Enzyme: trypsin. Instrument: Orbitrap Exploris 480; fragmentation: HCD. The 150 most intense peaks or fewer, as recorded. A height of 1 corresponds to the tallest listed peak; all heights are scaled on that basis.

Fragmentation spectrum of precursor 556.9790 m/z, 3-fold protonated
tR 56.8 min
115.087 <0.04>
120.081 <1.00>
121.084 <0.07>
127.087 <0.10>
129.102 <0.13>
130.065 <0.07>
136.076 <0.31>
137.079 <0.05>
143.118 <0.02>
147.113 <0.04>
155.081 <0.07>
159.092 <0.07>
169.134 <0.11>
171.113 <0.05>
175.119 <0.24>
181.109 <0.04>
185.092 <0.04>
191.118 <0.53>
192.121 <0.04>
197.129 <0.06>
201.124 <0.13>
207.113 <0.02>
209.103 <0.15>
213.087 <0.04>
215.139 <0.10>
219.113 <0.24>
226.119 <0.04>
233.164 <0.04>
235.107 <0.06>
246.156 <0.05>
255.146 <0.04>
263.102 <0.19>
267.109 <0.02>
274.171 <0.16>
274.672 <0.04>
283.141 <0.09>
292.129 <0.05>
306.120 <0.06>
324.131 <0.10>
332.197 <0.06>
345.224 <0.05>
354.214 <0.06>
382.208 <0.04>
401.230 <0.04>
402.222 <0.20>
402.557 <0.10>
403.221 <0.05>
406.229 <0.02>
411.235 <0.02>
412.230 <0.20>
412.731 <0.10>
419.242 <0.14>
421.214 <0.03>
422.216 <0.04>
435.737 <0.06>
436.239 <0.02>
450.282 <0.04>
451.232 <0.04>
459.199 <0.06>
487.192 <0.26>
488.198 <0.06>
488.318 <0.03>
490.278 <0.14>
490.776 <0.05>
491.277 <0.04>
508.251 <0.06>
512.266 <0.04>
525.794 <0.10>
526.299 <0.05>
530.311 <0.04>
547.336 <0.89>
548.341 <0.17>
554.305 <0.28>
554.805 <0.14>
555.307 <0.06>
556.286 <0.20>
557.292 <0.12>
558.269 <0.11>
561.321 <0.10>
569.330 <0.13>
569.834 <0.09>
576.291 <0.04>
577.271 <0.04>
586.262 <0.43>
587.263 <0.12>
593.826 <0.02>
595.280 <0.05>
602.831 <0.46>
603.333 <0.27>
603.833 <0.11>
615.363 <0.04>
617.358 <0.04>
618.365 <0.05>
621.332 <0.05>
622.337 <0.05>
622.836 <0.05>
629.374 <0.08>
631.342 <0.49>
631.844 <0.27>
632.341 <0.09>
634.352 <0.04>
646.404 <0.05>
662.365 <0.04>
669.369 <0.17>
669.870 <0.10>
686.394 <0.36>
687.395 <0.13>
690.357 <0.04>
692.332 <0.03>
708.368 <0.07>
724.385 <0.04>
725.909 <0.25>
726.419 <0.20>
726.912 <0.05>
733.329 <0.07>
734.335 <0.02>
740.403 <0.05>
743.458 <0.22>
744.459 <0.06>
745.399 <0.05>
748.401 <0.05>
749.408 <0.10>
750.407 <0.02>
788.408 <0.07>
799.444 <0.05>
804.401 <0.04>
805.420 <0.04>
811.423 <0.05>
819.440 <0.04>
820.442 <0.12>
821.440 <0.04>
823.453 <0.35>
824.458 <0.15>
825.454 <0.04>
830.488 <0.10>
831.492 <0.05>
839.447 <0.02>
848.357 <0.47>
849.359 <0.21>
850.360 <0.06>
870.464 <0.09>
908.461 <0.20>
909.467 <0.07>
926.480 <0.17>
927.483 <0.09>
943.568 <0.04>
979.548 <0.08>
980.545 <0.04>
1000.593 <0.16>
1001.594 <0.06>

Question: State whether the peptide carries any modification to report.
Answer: No, there is none to report.

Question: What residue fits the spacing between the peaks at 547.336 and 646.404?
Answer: The observed gap, 99.068, agrees with the residue mass of valine (V), 99.068.

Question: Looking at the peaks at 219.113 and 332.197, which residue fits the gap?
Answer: Gap 113.084: leucine or isoleucine (L/I), residue mass 113.084.

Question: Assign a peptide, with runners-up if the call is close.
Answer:
- AFLAEHGLSPVPFRK (prob. 0.99)

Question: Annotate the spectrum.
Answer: 147.113 -> y1 +K; 450.282 -> y3 +FR; 547.336 -> y4 +P; 274.171 -> y4++; 646.404 -> y5 +V; 743.458 -> y6 +P; 830.488 -> y7 +S; 943.568 -> y8 +L; 1000.593 -> y9 +G; 569.330 -> y10++ +H; 669.369 -> y12++ +AE; 725.909 -> y13++ +L; 799.444 -> y14++ +F; 219.113 -> b2 +AF; 332.197 -> b3 +L; 839.447 -> b8; 926.480 -> b9 +S; 512.266 -> b10++ +P; 129.102 -> y1-H2O; 530.311 -> y4-NH3; 629.374 -> y5-NH3; 908.461 -> b9-H2O; 191.118 -> a2; 401.230 -> PFR internal; 451.232 -> LAEH internal; 120.081 -> imm F; 121.084 -> imm F M+1; 192.121 -> a2 M+1; 274.672 -> y4++ M+1; 548.341 -> y4 M+1; 569.834 -> y10++ M+1; 669.870 -> y12++ M+1; 744.459 -> y6 M+1; 831.492 -> y7 M+1; 909.467 -> b9-H2O M+1; 927.483 -> b9 M+1; 1001.594 -> y9 M+1
Likely interfering peptide: HADYVFDIGPGAGVHGGQVVAR, 4+, precursor 556.28. Ions: 175.119 -> y1; 209.103 -> b2; 246.156 -> y2; 324.131 -> b3; 345.224 -> y3; 487.192 -> b4; 586.262 -> b5; 686.394 -> y7; 733.329 -> b6; 823.453 -> y8; 848.357 -> b7; 979.548 -> y10